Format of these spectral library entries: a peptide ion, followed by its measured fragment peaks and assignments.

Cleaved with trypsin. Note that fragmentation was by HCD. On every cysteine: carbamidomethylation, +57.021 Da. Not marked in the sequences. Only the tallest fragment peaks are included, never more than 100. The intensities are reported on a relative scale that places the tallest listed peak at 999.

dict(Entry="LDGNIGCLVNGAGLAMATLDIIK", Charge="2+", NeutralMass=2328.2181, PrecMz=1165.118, mz_values=[147.112, 172.072, 201.123, 218.059, 228.134, 229.118, 240.134, 246.126, 260.197, 274.121, 287.099, 325.151, 330.166, 331.142, 337.151, 353.218, 355.160, 372.187, 373.280, 382.173, 383.157, 398.203, 400.182, 401.204, 430.213, 440.180, 444.230, 450.235, 457.206, 468.244, 485.188, 485.273, 488.308, 495.261, 496.237, 513.265, 514.276, 532.247, 553.263, 570.292, 587.307, 598.261, 600.210, 601.395, 622.286, 640.333, 669.331, 685.303, 695.287, 697.342, 702.440, 712.310, 713.281, 714.301, 716.372, 730.316, 735.369, 773.491, 774.481, 787.397, 798.385, 812.374, 815.410, 825.393, 826.376, 827.365, 843.400, 844.417, 882.444, 901.451, 904.519, 925.446, 942.485, 975.555, 979.505, 988.502, 1015.492, 1088.636, 1108.557, 1128.581, 1145.661, 1188.593, 1216.704, 1237.595, 1238.613, 1273.718, 1370.747, 1387.761, 1408.702, 1469.818, 1486.831, 1498.793, 1530.717, 1599.922, 1600.924, 1759.919, 1760.945, 1799.929, 1816.964, 1817.968], intensity_values=[109, 74, 75, 42, 45, 234, 105, 39, 174, 84, 220, 45, 91, 275, 76, 76, 142, 199, 159, 103, 91, 79, 538, 130, 107, 39, 81, 77, 81, 319, 41, 245, 264, 68, 133, 289, 85, 99, 97, 89, 42, 224, 80, 219, 109, 82, 41, 77, 111, 166, 308, 39, 256, 99, 40, 151, 41, 233, 107, 79, 97, 117, 77, 73, 246, 127, 98, 77, 41, 86, 303, 171, 86, 444, 75, 39, 86, 107, 40, 80, 572, 40, 167, 84, 91, 606, 147, 999, 38, 82, 530, 40, 44, 189, 276, 132, 127, 77, 442, 565], assignment=["y1", "internal GN", "a2", "internal GC", "internal NI", "b2", "", "internal CL-CO", "y2", "internal CL", "internal DGN", "", "internal TLD", "internal IGC", "", "", "", "a4", "y3", "b4-H2O", "b4-NH3", "", "b4", "internal ATLD", "internal GCLV", "", "internal IGCL", "", "", "", "", "a5", "y4", "b5-H2O", "b5-NH3", "b5", "", "", "b6-NH3", "b6", "", "", "", "y5", "", "", "", "", "", "", "y6", "b7-H2O", "", "", "", "b7", "", "", "", "", "", "", "a8", "b8-H2O", "b8-NH3", "", "b8", "", "", "", "y8", "b9-NH3", "", "y9", "", "", "", "y10", "", "", "y11", "", "y12", "", "", "y13", "y14-NH3", "y14", "b15-NH3", "y15-NH3", "y15", "", "", "y16", "y16 isotope", "", "", "y18-NH3", "y18", "y18 isotope"])
ID confidence: confident, 99%

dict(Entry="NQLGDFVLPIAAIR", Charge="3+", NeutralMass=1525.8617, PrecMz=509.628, mz_values=[158.092, 175.119, 179.106, 183.149, 211.144, 226.082, 243.109, 256.165, 271.175, 282.181, 286.139, 288.201, 320.125, 320.710, 339.166, 353.218, 356.193, 359.240, 396.187, 397.173, 413.252, 414.200, 419.190, 430.218, 430.277, 433.207, 466.302, 493.203, 494.190, 528.241, 532.277, 543.362, 622.405, 623.391, 630.294, 640.413, 641.263, 647.311, 658.286, 675.313, 729.357, 740.327, 753.497, 757.355, 774.374], intensity_values=[16, 92, 17, 202, 68, 47, 114, 18, 27, 52, 32, 16, 29, 191, 11, 65, 55, 40, 10, 21, 21, 11, 19, 11, 338, 20, 27, 29, 31, 51, 27, 191, 10, 45, 22, 999, 31, 26, 55, 81, 21, 24, 98, 69, 55], assignment=["y1-NH3", "y1", "", "internal LP-CO", "internal LP", "b2-NH3", "b2", "internal IAA", "y2-NH3", "internal PIA", "internal LGD", "y2", "internal GDF", "y6++", "b3-NH3", "internal PIAA", "b3", "y3", "b4-NH3", "", "y4-NH3", "internal QLGD", "internal GDFV", "", "y4", "internal LGDF", "internal PIAAI", "", "", "b5", "", "y5", "", "y6-NH3", "", "y6", "", "a6", "b6-NH3", "b6", "", "", "y7", "b7-NH3", "b7"])
ID confidence: confident, 99%

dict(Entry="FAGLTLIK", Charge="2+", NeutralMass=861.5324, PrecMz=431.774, mz_values=[143.118, 147.113, 171.113, 175.118, 177.101, 179.578, 183.112, 183.148, 187.144, 191.118, 191.135, 197.129, 199.180, 201.123, 203.118, 208.953, 210.950, 215.138, 219.055, 219.112, 227.175, 229.117, 231.112, 233.164, 239.176, 242.149, 242.187, 254.150, 260.197, 271.177, 272.160, 276.133, 288.204, 308.683, 310.213, 320.919, 322.211, 325.187, 328.223, 339.240, 340.221, 341.219, 343.198, 343.428, 344.977, 347.178, 357.249, 359.240, 361.026, 367.233, 373.280, 375.177, 382.534, 385.244, 393.251, 395.868, 410.278, 411.262, 413.077, 416.156, 424.742, 428.287, 438.272, 443.669, 452.318, 453.305, 454.274, 456.283, 470.336, 472.256, 474.328, 480.318, 498.330, 506.307, 551.353, 569.371, 587.412, 605.311, 617.342, 618.337, 626.426, 634.365, 644.433, 644.544, 697.464, 715.471, 732.365, 834.260, 863.413], intensity_values=[87, 187, 89, 100, 11, 12, 18, 16, 55, 984, 29, 28, 18, 268, 25, 71, 52, 97, 10, 275, 16, 22, 20, 12, 12, 26, 18, 229, 281, 19, 324, 116, 20, 61, 27, 14, 17, 159, 19, 62, 13, 13, 99, 11, 12, 14, 62, 57, 26, 332, 135, 12, 11, 336, 51, 12, 60, 20, 22, 12, 13, 82, 159, 12, 13, 16, 14, 174, 67, 18, 204, 22, 59, 141, 49, 23, 68, 14, 83, 18, 23, 172, 999, 23, 24, 653, 47, 16, 29], assignment=["internal GL-CO", "y1", "internal GL", "", "", "", "", "", "internal LT-CO", "a2", "", "internal LT-H2O", "internal LI-CO", "", "", "", "", "internal LT", "", "b2", "internal LI", "", "", "", "", "internal AGL", "y2-H2O", "internal GLT-H2O", "y2", "", "internal GLT", "b3", "", "", "internal LTL-H2O", "", "", "", "internal LTL", "", "", "", "internal AGLT", "", "", "", "", "", "", "", "y3", "", "", "internal GLTL", "", "", "", "", "", "", "", "", "", "", "", "", "", "", "", "b5-H2O", "y4", "", "", "", "", "", "y5", "", "", "", "y6-H2O", "", "y6", "", "y7-H2O", "y7", "", "", ""])
ID confidence: confident, 99%